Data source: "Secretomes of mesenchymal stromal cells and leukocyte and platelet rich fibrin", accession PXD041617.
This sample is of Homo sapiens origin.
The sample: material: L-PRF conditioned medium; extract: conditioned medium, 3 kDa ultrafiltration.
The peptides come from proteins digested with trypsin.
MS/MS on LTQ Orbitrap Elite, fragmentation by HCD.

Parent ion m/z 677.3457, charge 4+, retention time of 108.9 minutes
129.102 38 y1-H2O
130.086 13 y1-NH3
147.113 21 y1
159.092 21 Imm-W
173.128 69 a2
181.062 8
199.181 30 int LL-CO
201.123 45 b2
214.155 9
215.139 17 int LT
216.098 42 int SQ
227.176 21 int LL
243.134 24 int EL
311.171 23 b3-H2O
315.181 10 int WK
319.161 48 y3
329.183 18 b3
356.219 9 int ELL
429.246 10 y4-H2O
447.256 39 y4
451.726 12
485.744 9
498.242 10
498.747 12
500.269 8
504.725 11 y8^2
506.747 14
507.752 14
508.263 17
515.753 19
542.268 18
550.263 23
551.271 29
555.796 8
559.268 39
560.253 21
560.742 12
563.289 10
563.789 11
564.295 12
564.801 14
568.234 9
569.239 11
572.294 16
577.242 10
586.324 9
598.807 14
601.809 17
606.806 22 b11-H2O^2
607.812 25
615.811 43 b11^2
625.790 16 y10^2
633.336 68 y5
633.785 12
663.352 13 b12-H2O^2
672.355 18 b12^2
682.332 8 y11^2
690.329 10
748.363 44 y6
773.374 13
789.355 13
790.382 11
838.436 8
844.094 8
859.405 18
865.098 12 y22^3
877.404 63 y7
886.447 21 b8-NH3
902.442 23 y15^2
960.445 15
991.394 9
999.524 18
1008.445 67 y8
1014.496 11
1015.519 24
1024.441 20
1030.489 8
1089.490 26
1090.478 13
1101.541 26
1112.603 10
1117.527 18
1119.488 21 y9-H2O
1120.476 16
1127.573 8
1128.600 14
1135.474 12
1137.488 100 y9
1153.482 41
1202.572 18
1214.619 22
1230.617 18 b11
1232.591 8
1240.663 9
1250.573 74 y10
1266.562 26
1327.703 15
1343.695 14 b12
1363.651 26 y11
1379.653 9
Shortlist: {"ISQLTRM(+15.99)GPTELLIEMEDWKGDK": "99%"}
Formula: C117H192N30O39S2 | Theoretical neutral mass: 2705.3404 Da | Error: +4.9 ppm | Backbone bonds with an ion: 15 of 22 | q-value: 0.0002 | Source protein: Fibrinogen beta chain (FGB, P02675) | Taxon: Homo sapiens | Order not shown by the fragments: L4-G8, P9-E11, G21-D22